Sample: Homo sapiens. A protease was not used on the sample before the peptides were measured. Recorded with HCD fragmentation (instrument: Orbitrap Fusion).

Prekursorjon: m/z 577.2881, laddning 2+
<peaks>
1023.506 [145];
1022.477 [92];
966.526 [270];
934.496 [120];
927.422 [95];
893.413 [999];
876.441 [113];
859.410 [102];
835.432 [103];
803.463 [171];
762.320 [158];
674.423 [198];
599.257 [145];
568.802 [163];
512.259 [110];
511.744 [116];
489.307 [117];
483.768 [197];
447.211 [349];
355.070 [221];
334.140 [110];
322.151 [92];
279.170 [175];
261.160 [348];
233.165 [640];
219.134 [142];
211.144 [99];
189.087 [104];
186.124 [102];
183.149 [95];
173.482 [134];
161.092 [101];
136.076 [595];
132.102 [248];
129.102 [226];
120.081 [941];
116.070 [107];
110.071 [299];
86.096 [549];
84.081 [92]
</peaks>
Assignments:
132.10 → y1
893.41 → y7
447.21 → y7^2
261.16 → b2
859.41 → b7
1022.48 → b8
511.74 → b8^2
233.17 → a2
183.15 → internal LP-CO
211.14 → internal LP
322.15 → internal PSH
599.26 → internal PSHYN
762.32 → internal PSHYNY
86.10 → L/I immonium
110.07 → H immonium
120.08 → F immonium
136.08 → Y immonium
Rank 1: FLPSHYNYL (strong, 90%)
Theoretical neutral mass: 1152.5604 Da
Error: +1.1 ppm
Intensity explained: 64%
Bonds covered: 3 of 8
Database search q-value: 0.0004
Precursor neutral mass: 1152.562 Da